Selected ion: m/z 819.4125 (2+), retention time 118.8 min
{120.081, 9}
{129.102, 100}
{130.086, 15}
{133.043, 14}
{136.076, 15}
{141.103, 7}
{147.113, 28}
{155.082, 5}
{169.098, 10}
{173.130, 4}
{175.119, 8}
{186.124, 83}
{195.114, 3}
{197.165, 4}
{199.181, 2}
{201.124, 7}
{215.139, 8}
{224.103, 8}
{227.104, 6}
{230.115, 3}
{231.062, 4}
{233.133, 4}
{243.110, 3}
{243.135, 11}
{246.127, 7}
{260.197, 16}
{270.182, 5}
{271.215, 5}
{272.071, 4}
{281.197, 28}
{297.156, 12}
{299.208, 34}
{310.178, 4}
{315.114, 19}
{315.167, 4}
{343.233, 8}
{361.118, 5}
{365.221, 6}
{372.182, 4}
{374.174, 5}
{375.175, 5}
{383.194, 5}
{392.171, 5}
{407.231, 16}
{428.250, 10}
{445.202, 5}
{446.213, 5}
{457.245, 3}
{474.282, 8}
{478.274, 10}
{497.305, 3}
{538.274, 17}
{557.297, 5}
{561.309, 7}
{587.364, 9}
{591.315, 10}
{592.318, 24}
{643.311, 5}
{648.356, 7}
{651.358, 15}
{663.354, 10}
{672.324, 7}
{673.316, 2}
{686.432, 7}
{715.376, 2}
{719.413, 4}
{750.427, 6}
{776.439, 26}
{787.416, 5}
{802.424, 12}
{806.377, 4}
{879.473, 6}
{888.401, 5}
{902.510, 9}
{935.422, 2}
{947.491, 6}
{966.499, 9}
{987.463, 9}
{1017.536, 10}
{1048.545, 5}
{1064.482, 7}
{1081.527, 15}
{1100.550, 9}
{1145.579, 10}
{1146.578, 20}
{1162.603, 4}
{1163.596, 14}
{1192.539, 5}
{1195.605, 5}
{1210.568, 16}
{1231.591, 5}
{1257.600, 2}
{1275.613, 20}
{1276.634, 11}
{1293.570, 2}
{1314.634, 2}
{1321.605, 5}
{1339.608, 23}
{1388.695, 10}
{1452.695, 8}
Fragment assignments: y1 147.113, y2 260.197, y3 407.231, y4 538.274, y5 651.358, y6 750.427, y7 879.473, y8 966.499, y9 1081.527, y10 1210.568, y11 1339.608, y12 1452.695, b2 186.124, b3 299.208, b4 428.250, b5 557.297, b6 672.324, b8 888.401, b9 987.463, b10 1100.550, b11 1231.591, y1-H2O 129.102, y1-NH3 130.086, y3-CH4SO 343.233, y6-CH4SO 686.432, y9-CH4SO 1017.536, y10-CH4SO 1146.578, y11-CH4SO 1275.613, y11-H2O 1321.605, y12-CH4SO 1388.695, b2-NH3 169.098, b3-H2O 281.197, a3 271.215, p-CH4SO(2+) 787.416, internal LMM[Oxidation] 392.171
Assignment: GKIEEDSEVLMM[Oxidation]IK - 0.98
Calculated monoisotopic mass: 1636.8052 Da
Explained intensity: 57%
Cleavages seen: 12 of 13
Species: Homo sapiens
Neutral mass: 1636.810 Da
Order not fixed by the main ion series: G1-K2

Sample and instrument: The sample was sourced from Homo sapiens. Recorded for this sample: material: cell line; strain: OVSAHO. Enzyme used for proteolysis: trypsin. Frag. method: HCD.